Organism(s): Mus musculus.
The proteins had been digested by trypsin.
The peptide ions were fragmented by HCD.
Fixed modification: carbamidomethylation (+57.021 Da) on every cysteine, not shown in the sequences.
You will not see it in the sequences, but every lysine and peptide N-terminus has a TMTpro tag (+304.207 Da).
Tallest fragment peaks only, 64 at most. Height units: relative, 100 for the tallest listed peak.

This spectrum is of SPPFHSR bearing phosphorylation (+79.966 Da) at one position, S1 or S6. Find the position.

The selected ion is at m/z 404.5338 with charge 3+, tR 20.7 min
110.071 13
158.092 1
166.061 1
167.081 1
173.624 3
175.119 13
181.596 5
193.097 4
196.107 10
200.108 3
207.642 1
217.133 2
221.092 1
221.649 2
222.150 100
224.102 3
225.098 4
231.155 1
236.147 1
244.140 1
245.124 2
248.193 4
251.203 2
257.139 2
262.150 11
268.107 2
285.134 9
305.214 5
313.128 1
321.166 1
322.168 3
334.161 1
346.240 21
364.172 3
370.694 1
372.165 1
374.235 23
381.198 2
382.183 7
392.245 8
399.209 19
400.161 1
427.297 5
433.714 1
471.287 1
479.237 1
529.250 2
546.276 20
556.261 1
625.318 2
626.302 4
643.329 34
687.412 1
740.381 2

The modification resides on S1; written in full, S(ph)PPFHSR. Ion evidence (y(3) at 399.209, y(4) at 546.276 and y(5) at 643.329) fits S1, not S6.

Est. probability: 0.99
Interpreted peaks: immonium H at 110.071, y(1)-NH3 at 158.092, y(1) at 175.119, y(3)²⁺ at 200.108, y(2)-H2O at 244.140, y(2)-NH3 at 245.124, y(2) at 262.150, intact tag at 305.214, y(5)²⁺ at 322.168, y(6)²⁺ at 370.694, int FHS at 372.165, y(3)-H2O at 381.198, y(3)-NH3 at 382.183, y(3) at 399.209, b(2)-H3PO4 at 471.287, int PPFH at 479.237, y(4)-NH3 at 529.250, y(4) at 546.276, y(5)-H2O at 625.318, y(5)-NH3 at 626.302, y(5) at 643.329, y(6) at 740.381